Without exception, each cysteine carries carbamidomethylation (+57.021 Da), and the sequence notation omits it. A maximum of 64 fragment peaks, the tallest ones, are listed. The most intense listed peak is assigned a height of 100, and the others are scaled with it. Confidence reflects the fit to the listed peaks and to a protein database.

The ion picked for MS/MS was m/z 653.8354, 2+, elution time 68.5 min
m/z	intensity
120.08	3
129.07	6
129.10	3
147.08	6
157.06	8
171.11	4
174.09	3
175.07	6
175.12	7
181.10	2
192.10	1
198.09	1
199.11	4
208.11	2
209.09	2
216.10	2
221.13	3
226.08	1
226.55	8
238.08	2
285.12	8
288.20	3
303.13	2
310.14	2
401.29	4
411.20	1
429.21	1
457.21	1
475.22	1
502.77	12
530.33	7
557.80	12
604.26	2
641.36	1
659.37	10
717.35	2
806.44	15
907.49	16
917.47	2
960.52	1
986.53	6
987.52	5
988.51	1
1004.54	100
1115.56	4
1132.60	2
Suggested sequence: SSQPTFEEILR
P(correct): 0.99
Modifications: none
Calculated monoisotopic mass: 1305.6565 Da
Matched intensity: 85%
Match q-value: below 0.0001
Stretches of unproven order: none
Ions assigned: 175.12 (y(1)) | 288.20 (y(2)) | 401.29 (y(3)) | 530.33 (y(4)) | 659.37 (y(5)) | 806.44 (y(6)) | 907.49 (y(7)) | 1004.54 (y(8)) | 502.77 (y(8)++) | 1132.60 (y(9)) | 175.07 (b(2)) | 303.13 (b(3)) | 641.36 (y(5)-H2O) | 986.53 (y(8)-H2O) | 1115.56 (y(9)-NH3) | 557.80 (y(9)-H2O++) | 157.06 (b(2)-H2O) | 285.12 (b(3)-H2O) | 147.08 (a(2)) | 171.11 (internal-PT-CO) | 181.10 (internal-PT-H2O) | 198.09 (internal-SQ-H2O) | 199.11 (internal-PT) | 216.10 (internal-SQ) | 475.22 (internal-PTFE) | 604.26 (internal-PTFEE) | 717.35 (internal-PTFEEI) | 120.08 (immonium F)

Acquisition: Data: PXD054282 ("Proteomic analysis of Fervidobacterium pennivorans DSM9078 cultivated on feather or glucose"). Origin (species): Fervidobacterium pennivorans DSM 9078. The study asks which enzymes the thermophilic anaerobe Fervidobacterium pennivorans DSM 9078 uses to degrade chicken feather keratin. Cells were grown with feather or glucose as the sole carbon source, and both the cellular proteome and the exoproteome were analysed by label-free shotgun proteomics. Experimental condition: strain: DSM 9078; genome: CP003260. The proteins had been digested by trypsin. Acquired on Orbitrap Exploris 480.